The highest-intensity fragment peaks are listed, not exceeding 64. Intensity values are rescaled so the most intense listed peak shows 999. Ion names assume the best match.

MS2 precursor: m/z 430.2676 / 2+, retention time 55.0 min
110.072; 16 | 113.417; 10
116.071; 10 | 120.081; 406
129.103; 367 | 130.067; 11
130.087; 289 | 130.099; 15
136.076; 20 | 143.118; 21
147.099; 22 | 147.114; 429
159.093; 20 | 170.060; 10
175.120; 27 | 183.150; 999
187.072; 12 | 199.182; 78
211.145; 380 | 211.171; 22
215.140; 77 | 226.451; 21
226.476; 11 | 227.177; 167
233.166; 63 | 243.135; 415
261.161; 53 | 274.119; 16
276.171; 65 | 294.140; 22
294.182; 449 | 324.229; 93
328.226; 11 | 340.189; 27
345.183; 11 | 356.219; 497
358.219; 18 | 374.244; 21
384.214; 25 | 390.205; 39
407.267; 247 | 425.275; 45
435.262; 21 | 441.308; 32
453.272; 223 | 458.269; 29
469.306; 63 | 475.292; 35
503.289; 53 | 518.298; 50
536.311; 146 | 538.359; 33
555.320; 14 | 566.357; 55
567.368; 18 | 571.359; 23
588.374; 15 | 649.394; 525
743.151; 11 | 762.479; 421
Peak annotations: [(147.114, "y1"), (294.182, "y2"), (407.267, "y3"), (536.311, "y4"), (649.394, "y5"), (762.479, "y6"), (211.145, "b2"), (324.229, "b3"), (453.272, "b4"), (566.357, "b5"), (129.103, "y1-H2O"), (130.087, "y1-NH3"), (276.171, "y2-H2O"), (518.298, "y4-H2O"), (435.262, "b4-H2O"), (183.150, "a2"), (425.275, "a4"), (538.359, "a5"), (199.182, "LL-CO internal"), (215.140, "LE-CO internal"), (227.177, "LL internal"), (233.166, "LF-CO internal"), (243.135, "LE internal"), (261.161, "LF internal"), (356.219, "LLE internal"), (390.205, "ELF internal"), (469.306, "LLEL internal"), (503.289, "LELF internal"), (120.081, "imm F")]
Leading candidate: PLLELFK
Confidence: high
Other candidates: none
Modifications: none
Formula: C43H70N8O10
Theoretical neutral mass: 858.5215 Da
Precursor error: -1.0 ppm
Explained intensity: 92%
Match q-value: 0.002
Residues whose order the peaks leave open: none

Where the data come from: Enzymatic digestion was performed using trypsin. Tandem mass spectra were obtained by HCD.